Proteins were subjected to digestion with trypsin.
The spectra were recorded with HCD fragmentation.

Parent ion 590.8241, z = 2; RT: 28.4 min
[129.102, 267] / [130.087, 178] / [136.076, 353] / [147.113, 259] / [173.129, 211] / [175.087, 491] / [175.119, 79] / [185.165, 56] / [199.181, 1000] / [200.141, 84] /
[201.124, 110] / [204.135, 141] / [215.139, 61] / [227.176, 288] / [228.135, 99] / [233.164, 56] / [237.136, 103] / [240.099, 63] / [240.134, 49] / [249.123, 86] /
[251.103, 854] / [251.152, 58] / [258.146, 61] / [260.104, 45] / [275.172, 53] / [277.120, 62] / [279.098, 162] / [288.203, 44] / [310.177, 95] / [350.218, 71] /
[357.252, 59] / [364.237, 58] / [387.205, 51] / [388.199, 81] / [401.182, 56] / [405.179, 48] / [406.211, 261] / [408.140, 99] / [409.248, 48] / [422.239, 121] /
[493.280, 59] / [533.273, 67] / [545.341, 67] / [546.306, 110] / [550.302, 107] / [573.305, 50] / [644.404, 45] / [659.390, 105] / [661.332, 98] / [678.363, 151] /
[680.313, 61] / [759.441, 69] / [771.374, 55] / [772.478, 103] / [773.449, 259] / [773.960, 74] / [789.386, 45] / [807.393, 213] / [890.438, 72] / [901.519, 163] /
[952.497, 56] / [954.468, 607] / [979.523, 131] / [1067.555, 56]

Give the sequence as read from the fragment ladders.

In neutral form, the 2+ precursor at m/z 590.8241 has a mass of 1179.634 Da.

Take water plus a proton (19.018) as the start and read the y series from the C-terminus:
y1 147.113: +128.095 = K
y2 275.172: +128.059 = Q
y3 422.239: +147.067 = F
y4 550.302: +128.063 = Q
y5 678.363: +128.061 = Q
y6 807.393: +129.030 = E
y7 954.468: +147.075 = F
y8 1067.555: +113.087 = L/I
What is left from the last y ion to MH+: 113.09 = L/I

The sequence assigned to this spectrum is LIFEQQFQK, and its computed mass is 1179.629 Da. The steps do not tell L from I, so the letters chosen there are not shown by the ladders.

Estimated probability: 0.99
Ion assignments:
| m/z | ion |
|---|---|
| 147.113 | y1 |
| 275.172 | y2 |
| 422.239 | y3 |
| 550.302 | y4 |
| 678.363 | y5 |
| 807.393 | y6 |
| 954.468 | y7 |
| 1067.555 | y8 |
| 227.176 | b2 |
| 129.102 | y1-H2O |
| 130.087 | y1-NH3 |
| 258.146 | y2-NH3 |
| 533.273 | y4-NH3 |
| 661.332 | y5-NH3 |
| 789.386 | y6-H2O |
| 199.181 | a2 |
| 405.179 | int FEQ |